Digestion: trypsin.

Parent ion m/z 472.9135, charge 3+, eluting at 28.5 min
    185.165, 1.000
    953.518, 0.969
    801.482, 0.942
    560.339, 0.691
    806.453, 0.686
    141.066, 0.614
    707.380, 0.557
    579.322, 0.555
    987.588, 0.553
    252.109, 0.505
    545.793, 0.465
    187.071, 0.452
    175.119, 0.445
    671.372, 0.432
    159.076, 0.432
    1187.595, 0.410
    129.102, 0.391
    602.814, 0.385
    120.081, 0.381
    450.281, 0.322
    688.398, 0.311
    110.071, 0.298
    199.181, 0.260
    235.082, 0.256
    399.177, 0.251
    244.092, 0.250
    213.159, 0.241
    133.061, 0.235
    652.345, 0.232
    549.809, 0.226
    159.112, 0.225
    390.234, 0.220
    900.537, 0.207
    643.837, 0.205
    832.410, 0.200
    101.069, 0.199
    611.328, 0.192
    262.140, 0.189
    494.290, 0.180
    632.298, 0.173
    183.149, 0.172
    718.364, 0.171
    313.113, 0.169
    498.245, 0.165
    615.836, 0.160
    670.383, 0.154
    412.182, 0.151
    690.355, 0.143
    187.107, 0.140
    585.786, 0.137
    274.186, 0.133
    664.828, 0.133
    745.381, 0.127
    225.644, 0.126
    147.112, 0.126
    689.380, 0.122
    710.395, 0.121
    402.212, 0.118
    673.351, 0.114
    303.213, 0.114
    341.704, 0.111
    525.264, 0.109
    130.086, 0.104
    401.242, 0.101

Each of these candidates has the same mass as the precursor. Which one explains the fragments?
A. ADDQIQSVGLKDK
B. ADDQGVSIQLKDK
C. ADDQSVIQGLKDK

C

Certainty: very likely, 90%
Matched peaks: y1 147.112, y2 262.140, y3 390.234, y5 560.339, y6 688.398, y7 801.482, y7^2 401.242, y9 987.588, y9^2 494.290, y11^2 615.836, y12^2 673.351, b2 187.071, y1-18 129.102, y1-17 130.086, y3-17^2 187.107, y6-18 670.383, y6-17 671.372, y10-17^2 549.809, a2 159.076